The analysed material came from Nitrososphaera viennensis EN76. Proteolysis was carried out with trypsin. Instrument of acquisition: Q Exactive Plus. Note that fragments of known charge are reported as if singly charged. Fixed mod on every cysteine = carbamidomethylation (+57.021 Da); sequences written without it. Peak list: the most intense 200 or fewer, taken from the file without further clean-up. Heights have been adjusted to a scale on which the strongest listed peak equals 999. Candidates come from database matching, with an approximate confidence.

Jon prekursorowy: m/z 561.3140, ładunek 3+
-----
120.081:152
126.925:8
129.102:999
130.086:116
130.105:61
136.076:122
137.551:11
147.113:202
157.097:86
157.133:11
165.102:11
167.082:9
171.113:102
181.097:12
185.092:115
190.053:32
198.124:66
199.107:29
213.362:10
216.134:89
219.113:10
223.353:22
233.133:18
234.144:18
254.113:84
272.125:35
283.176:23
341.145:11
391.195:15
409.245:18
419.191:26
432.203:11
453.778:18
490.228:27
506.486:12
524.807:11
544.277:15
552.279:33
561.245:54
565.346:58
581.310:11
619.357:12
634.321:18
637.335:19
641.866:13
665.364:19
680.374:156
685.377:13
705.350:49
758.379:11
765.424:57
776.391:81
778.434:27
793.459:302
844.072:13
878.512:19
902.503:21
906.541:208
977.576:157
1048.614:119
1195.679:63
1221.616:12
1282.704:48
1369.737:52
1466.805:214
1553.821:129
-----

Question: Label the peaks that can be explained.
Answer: y1 +K (147.113), y3 +YV (409.245), y4 +R (565.346), y4^2+ (283.176), y5 +D (680.374), y6 +I (793.459), y7 +L (906.541), y7^2+ (453.778), y8 +A (977.576), y9 +A (1048.614), y9^2+ (524.807), y10 +F (1195.679), y11 +S (1282.704), y11^2+ (641.866), y12 +S (1369.737), y12^2+ (685.377), y13 +P (1466.805), y14 +S (1553.821), b2 +KS (216.134), b3^2+ +P (157.097), b6 +SSF (634.321), b7 +A (705.350), b8 +A (776.391), y1-H2O (129.102), y1-NH3 (130.086), b2-H2O (198.124), b2-NH3 (199.107), b8-H2O (758.379), internal SP-H2O (167.082), internal SP (185.092), internal FA (219.113), internal SPS-H2O (254.113), internal SPS (272.125), internal PSSF (419.191), internal PSSFA (490.228), immonium F (120.081), immonium Y (136.076), y1-H2O isotope (130.105)

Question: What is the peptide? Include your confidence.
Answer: {"KSPSSFAALIDRYVK": 0.99}